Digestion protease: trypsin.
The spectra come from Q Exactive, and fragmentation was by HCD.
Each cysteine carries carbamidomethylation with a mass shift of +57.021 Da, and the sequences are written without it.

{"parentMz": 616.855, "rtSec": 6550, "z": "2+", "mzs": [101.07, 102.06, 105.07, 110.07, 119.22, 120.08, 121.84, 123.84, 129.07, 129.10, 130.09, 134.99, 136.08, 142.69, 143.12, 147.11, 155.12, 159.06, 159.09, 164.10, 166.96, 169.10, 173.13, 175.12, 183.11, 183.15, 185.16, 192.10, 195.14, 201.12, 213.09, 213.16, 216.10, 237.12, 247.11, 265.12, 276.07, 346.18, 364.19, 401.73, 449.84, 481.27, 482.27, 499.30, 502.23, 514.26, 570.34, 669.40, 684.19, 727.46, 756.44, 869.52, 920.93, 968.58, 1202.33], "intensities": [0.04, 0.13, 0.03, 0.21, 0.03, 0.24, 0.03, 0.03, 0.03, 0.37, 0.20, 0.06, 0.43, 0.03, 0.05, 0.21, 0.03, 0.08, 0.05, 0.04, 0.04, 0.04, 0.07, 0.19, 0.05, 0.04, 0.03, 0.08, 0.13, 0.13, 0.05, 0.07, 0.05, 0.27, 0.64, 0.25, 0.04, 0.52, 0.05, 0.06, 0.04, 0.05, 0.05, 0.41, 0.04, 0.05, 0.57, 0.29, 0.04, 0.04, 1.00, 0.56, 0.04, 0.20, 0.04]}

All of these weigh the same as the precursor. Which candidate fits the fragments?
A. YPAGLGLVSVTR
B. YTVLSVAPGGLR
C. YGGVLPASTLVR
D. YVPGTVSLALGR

YTVLSVAPGGLR, listed as B.

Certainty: 0.99
Peak assignments:
136.08 → imm Y
169.10 → AP internal
173.13 → TV-CO internal
175.12 → y1
183.11 → TV-H2O internal
185.16 → VL-CO internal
201.12 → TV internal
213.16 → VL internal
237.12 → a2
247.11 → b2-H2O
265.12 → b2
346.18 → b3-H2O
364.19 → b3
482.27 → y5-NH3
499.30 → y5
570.34 → y6
669.40 → y7
756.44 → y8
869.52 → y9
968.58 → y10